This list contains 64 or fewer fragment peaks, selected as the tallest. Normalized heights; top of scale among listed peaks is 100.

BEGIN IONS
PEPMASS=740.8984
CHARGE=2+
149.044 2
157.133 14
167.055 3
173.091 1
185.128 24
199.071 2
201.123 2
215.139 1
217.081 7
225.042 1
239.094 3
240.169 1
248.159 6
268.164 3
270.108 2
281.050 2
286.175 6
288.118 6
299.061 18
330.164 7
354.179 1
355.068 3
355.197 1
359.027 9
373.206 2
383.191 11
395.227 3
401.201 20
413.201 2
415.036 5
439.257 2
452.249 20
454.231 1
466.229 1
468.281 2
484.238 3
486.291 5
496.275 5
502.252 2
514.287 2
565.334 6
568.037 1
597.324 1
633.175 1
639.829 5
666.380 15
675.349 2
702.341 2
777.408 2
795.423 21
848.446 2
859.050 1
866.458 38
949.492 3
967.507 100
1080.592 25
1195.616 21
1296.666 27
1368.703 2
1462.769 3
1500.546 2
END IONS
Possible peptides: {"LATDITAETLGFTK": 0.99}
Chemical formula: C66H109N15O23
Theoretical neutral mass: 1479.7821 Da
Mass error: +0.1 ppm
Neutral mass: 1479.782 Da
Order taken from the database: L1-A2, T13-K14
Matched peaks: 157.133 [a2], 173.091 [internal AT], 185.128 [b2], 199.071 [internal TD-H2O], 215.139 [internal IT], 217.081 [internal TD], 248.159 [y2], 268.164 [b3-H2O], 270.108 [internal ATD-H2O], 286.175 [b3], 288.118 [internal ATD], 330.164 [internal TDI], 373.206 [a4], 383.191 [b4-H2O], 395.227 [y3], 401.201 [b4], 452.249 [y4], 486.291 [a5], 496.275 [b5-H2O], 514.287 [b5], 565.334 [y5], 597.324 [b6-H2O], 639.829 [y12-H2O 2+], 666.380 [y6], 675.349 [y13-H2O 2+], 777.408 [y7-H2O], 795.423 [y7], 848.446 [y8-H2O], 866.458 [y8], 949.492 [y9-H2O], 967.507 [y9], 1080.592 [y10], 1195.616 [y11], 1296.666 [y12]

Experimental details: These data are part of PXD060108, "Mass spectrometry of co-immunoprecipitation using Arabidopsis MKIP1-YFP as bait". Derived from Arabidopsis thaliana. Recorded for this sample: strain: Col-0; extract: anti-YFP co-immunoprecipitate. Cleavage enzyme: trypsin. The mass spectrometer used for acquisition was Q Exactive. The software merged each recognised isotope cluster into one peak at charge 1.